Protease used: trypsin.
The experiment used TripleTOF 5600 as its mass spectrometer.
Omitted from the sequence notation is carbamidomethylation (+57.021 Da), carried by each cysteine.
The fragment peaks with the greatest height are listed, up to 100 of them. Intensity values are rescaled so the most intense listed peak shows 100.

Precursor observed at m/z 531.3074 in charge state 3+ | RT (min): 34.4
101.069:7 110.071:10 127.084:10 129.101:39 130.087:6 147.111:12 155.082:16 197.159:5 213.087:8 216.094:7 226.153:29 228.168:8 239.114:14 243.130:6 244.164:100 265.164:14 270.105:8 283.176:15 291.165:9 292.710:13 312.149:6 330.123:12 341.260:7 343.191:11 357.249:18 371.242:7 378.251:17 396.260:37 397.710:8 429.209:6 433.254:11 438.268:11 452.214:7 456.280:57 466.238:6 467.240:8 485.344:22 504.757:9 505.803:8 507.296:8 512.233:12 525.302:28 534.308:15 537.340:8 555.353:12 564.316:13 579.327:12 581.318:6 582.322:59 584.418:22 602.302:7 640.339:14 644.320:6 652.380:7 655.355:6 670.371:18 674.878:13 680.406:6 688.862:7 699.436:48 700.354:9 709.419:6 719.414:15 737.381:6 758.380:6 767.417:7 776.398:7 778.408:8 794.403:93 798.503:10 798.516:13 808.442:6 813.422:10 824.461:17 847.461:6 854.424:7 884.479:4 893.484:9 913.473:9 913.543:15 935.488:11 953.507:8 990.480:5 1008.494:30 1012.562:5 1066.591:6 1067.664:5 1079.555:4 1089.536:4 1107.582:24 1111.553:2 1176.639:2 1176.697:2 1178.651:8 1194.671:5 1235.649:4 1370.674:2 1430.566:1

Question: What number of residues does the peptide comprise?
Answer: 15 residues in total.

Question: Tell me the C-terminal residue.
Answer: Lysine [K].

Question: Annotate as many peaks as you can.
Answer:
* 147.11 = y1 +K
* 244.16 = y2 +P
* 357.25 = y3 +I
* 485.34 = y4 +K
* 584.42 = y5 +V
* 292.71 = y5++
* 699.44 = y6 +D
* 798.50 = y7 +V
* 913.54 = y8 +D
* 505.80 = y9++ +P
* 534.31 = y10++ +G
* 719.41 = y13++ +KLE
* 155.08 = b2 +GP
* 283.18 = b3 +K
* 396.26 = b4 +L
* 525.30 = b5 +E
* 582.32 = b6 +G
* 794.40 = b8 +PD
* 397.71 = b8++
* 893.48 = b9 +V
* 1008.49 = b10 +D
* 504.76 = b10++
* 1107.58 = b11 +V
* 1235.65 = b12 +K
* 674.88 = b13++ +I
* 129.10 = y1-H2O
* 130.09 = y1-NH3
* 226.15 = y2-H2O
* 1178.65 = y11-H2O
* 265.16 = b3-H2O
* 378.25 = b4-H2O
* 507.30 = b5-H2O
* 564.32 = b6-H2O
* 776.40 = b8-H2O
* 990.48 = b10-H2O
* 1089.54 = b11-H2O
* 213.09 = int PD
* 228.17 = int VK
* 456.28 = int DVKI

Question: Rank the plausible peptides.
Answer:
1) GPKLEGPDVDVKIPK, very high

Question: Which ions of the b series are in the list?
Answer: b2, b3, b4, b5, b6, b8, b9, b10, b11, b12 and b13.

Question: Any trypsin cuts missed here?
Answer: 2 in total, after K3 and K12.

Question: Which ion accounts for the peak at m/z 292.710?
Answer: The signal at m/z 292.710 corresponds to y5++, namely the last 5 residues (VKIPK), charge 2+.